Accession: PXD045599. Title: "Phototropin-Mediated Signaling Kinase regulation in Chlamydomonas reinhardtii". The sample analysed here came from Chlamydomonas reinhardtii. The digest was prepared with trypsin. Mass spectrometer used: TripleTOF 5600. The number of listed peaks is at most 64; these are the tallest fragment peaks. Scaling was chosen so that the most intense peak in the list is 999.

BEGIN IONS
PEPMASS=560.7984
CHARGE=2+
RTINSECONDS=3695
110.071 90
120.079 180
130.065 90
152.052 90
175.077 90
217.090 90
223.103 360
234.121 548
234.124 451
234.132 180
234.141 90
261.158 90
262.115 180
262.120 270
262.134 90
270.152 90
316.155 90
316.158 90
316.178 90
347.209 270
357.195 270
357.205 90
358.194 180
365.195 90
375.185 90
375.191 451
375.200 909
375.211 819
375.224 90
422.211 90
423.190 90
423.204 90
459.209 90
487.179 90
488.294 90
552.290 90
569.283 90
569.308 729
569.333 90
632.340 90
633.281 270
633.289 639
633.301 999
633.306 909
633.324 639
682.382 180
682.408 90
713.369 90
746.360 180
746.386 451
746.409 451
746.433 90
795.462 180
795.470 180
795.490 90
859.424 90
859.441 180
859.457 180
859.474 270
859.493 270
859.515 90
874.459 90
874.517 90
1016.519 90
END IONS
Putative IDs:
  NFLLPNGM[Oxidation]AK (prob. 90%)
PTMs: oxidation on M8
Calculated mass: 1119.5747 Da
Bond coverage: 4 of 9
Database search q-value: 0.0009
Protein match: Large ribosomal subunit protein bL9c (CHLRE_12g556050v5, A0A2K3D5T7)
Position in protein: 64-73
Observed mass: 1119.582 Da
Order not fixed by the main ion series: N1-F2, P5-N6, G7-K10
Assigned peaks: 120.079 [imm F], 234.124 [a2], 262.120 [b2], 347.209 [a3], 357.195 [b3-H2O], 375.200 [b3], 422.211 [y4], 488.294 [b4], 552.290 [precursor-NH3^2], 569.308 [y6-CH4SO], 633.301 [y6], 746.386 [y7], 795.470 [y8-CH4SO], 859.474 [y8]